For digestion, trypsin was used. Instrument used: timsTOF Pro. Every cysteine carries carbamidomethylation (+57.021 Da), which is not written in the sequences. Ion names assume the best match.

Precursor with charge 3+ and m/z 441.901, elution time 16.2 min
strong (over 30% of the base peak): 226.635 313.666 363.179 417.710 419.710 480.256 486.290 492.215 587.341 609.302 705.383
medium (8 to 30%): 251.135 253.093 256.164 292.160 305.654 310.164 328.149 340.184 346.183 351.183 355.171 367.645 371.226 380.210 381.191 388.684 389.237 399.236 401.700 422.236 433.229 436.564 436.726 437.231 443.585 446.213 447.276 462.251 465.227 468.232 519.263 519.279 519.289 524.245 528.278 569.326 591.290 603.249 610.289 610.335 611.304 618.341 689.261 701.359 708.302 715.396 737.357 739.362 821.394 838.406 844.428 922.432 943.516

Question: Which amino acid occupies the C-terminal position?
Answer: Lysine, i.e. K.

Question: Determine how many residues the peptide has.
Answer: Length: 11 residues.

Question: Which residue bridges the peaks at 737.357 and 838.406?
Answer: A difference of 101.049 is observed; it matches threonine (T), residue mass 101.048.

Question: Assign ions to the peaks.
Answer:
389.237,y3
486.290,y4
587.341,y5
715.396,y6
844.428,y7
943.516,y8
253.093,b2
381.191,b3
480.256,b4
609.302,b5
737.357,b6
838.406,b7
419.710,b7^2
468.232,b8^2
371.226,y3-H2O
569.326,y5-H2O
363.179,b3-H2O
462.251,b4-H2O
591.290,b5-H2O
821.394,b7-NH3
524.245,b9-NH3^2
328.149,internal TPE
340.184,internal PEI

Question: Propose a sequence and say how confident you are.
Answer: HDKVEQTPEIK
Confidence: 99%
Competing matches: n/a

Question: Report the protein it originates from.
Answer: Glutathione S-transferase (EDS130_LOCUS9761, A0A815J8I8, Adineta ricciae), residues 193 to 203; number of other genes with the same peptide: 1.

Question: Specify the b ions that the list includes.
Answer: b2, b3, b4, b5, b6, b7 and b8.

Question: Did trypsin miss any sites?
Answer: 1: after K3.

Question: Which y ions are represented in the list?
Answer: y3, y4, y5, y6, y7 and y8.